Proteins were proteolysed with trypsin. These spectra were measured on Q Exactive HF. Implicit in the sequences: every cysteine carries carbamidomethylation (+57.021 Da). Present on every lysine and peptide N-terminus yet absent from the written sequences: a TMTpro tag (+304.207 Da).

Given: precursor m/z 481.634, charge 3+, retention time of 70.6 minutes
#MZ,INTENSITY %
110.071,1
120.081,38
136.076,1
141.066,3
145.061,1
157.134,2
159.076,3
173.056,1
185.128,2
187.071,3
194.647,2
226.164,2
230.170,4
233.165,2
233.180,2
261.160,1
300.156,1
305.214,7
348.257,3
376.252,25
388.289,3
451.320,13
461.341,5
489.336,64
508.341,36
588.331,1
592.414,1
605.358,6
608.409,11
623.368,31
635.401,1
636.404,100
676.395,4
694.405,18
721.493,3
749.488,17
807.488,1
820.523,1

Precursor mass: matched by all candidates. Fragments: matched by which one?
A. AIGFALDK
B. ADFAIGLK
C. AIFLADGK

Answer: C
b and y ions that find a matching peak: 4 for A, 3 for B and 11 for C.

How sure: very strong, 99%
Assignments: 120.08 imm. F, 145.06 internal-DG-CO, 157.13 internal-LA-CO, 159.08 internal-AD-CO, 173.06 internal-DG, 185.13 internal-LA, 187.07 internal-AD, 226.16 y1 2+, 233.17 internal-IF-CO, 261.16 internal-IF, 300.16 internal-LAD, 305.21 intact tag, 348.26 a1, 376.25 b1, 451.32 y1, 461.34 a2, 489.34 b2, 508.34 y2, 605.36 y3-H2O, 608.41 a3, 623.37 y3, 636.40 b3, 676.40 y4-H2O, 694.41 y4, 721.49 a4, 749.49 b4, 807.49 y5, 820.52 b5